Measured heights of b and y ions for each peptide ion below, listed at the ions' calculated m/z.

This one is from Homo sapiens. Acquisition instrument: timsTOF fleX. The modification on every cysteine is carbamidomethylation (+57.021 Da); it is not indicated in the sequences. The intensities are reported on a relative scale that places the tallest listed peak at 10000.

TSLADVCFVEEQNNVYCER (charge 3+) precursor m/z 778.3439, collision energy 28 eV
302.171 [3521](b(3)) 304.162 [4246](y(2))
373.208 [5083](b(4)) 464.192 [5195](y(3))
488.235 [5029](b(5)) 587.304 [5083](b(6))
606.259 [4414](y(9)^2) 627.255 [10000](y(4))
670.780 [5420](y(10)^2) 720.315 [3799](y(11)^2)
726.324 [3464](y(5)) 747.334 [2571](b(7))
793.849 [3630](y(12)^2) 840.367 [2793](y(6))
873.864 [3127](y(13)^2) 894.403 [3855](b(8))
954.410 [2681](y(7)) 993.471 [2625](b(9))
1016.430 [3799](y(16)^2) 1082.468 [2346](y(8))
1122.514 [2458](b(10)) 1211.511 [1006](y(9))
1251.556 [3630](b(11)) 1340.554 [1006](y(10))

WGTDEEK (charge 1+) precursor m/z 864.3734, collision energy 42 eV
405.198 [4248](y(3)) 460.183 [10000](b(4))
520.225 [6904](y(4)) 589.225 [3098](b(5))
621.273 [974](y(5)) 678.294 [6460](y(6))
718.268 [5132](b(6))

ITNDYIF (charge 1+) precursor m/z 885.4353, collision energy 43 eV
215.139 [4512](b(2)) 329.182 [4077](b(3))
444.209 [7554](b(4)) 557.261 [2228](y(4))
607.272 [10000](b(5)) 671.304 [1740](y(5))
720.356 [6792](b(6)) 772.351 [2771](y(6))

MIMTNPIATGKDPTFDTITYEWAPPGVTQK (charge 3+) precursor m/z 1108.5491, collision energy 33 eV
275.171 [3296](y(2)) 376.172 [2971](b(3))
376.219 [1377](y(3)) 477.220 [2029](b(4))
629.362 [3262](y(6)) 726.414 [10000](y(7))
797.452 [2283](y(8)) 917.939 [2283](b(17)^2)
973.485 [3079](b(9)) 974.481 [3262](b(18)^2)
983.531 [2065](y(9)) 1026.010 [2246](y(18)^2)
1106.537 [2644](b(20)^2) 1112.573 [3296](y(10))
1171.058 [1812](b(21)^2) 1264.098 [2791](b(22)^2)
1275.637 [1340](y(11)) 1299.616 [2463](b(23)^2)
1348.143 [1666](b(24)^2) 1367.192 [2246](y(25)^2)